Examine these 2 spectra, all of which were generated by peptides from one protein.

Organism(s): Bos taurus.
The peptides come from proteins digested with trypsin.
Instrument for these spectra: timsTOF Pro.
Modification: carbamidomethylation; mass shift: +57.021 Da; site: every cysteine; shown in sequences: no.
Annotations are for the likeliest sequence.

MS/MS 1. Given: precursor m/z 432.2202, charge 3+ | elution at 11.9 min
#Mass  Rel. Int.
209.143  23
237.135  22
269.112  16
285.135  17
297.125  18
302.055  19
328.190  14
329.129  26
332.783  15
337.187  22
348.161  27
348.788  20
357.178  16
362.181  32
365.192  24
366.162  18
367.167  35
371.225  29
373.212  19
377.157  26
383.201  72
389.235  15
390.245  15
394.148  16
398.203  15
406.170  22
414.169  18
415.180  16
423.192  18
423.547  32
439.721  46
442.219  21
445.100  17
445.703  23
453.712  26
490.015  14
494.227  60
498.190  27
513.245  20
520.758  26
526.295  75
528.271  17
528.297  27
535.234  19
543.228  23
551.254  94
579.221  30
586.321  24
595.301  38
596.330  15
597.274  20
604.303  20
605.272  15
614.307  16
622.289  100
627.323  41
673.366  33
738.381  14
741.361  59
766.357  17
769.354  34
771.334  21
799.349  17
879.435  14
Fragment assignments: 389.235 = y3+ +ELK, 526.295 = y4+ +H, 673.366 = y5+ +F, 337.187 = y5++, 237.135 = b2+ +HV, 494.227 = b4+ +EQ, 551.254 = b5+ +G, 622.289 = b6+ +A, 769.354 = b7+ +F, 453.712 = b8++ +H, 371.225 = y3-H2O+, 520.758 = y9-H2O++, 348.161 = b3-H2O+, 605.272 = b6-NH3+, 209.143 = a2+, 741.361 = a7+
Candidates, best first:
1. HVEQGAFHELK (firm, 99%)

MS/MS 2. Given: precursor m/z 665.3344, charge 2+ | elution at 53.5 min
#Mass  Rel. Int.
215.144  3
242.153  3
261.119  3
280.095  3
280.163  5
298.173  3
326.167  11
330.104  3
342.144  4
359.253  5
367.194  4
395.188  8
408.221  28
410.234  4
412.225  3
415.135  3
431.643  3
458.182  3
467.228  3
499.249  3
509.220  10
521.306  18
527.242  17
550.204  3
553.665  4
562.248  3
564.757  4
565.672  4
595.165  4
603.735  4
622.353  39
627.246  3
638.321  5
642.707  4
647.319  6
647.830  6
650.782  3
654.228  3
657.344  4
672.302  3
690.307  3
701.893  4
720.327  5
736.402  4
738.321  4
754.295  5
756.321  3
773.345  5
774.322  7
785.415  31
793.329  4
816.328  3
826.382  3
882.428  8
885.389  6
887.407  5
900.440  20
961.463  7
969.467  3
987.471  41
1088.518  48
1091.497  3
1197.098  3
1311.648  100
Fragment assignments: 408.221 = y4+, 521.306 = y5+ +I, 622.353 = y6+ +T, 785.415 = y7+ +Y, 900.440 = y8+ +D, 987.471 = y9+ +S, 1088.518 = y10+ +T, 882.428 = y8-H2O+, 969.467 = y9-H2O+, 326.167 = b3-NH3+, 527.242 = b5-H2O+, 690.307 = b6-H2O+, 961.463 = b9-H2O+
Candidates, best first:
1. QLTSDYTIGFGK (firm, 99%)

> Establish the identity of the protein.
Integrin beta (ITGB4, E1B864).